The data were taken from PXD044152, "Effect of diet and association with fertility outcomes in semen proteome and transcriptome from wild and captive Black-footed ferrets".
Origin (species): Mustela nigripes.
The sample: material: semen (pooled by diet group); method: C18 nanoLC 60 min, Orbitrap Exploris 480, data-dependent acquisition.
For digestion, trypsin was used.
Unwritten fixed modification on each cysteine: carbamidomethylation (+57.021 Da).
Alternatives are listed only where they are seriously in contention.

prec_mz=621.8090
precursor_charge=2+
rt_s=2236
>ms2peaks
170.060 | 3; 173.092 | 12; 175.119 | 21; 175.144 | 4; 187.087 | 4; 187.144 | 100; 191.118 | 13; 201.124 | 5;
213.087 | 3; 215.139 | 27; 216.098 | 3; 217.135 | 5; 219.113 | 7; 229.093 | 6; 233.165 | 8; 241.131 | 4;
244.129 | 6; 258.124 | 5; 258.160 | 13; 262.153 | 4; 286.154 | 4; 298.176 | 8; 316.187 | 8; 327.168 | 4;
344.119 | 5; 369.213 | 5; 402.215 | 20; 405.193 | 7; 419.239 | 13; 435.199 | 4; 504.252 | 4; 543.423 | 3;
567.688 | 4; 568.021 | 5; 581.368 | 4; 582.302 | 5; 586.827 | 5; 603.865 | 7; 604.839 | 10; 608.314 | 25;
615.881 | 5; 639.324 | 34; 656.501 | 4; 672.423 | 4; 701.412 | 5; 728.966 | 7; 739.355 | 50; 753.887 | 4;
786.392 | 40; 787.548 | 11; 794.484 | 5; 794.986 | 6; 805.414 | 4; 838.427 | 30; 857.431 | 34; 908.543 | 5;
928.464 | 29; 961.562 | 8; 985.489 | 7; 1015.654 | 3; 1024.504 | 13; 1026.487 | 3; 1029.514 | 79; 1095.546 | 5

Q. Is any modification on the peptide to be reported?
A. No modifications to list.

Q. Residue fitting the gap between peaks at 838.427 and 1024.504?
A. The peaks are 186.077 apart, matching tryptophan (W) with residue mass 186.079.

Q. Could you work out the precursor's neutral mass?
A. 1241.603 Da, which is the difference m/z − 1.00728 multiplied by 2.

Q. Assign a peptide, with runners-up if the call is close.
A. FAWVMGVNYR
Est. probability: 0.99

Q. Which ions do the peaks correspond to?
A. y1 (175.119) | a2 (191.118) | b2 (219.113) | b3 (405.193) | y3-NH3 (435.199) | y5 (608.314) | y6 (739.355) | y7 (838.427) | y8 (1024.504) | y9 (1095.546)

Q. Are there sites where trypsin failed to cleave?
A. The peptide contains none.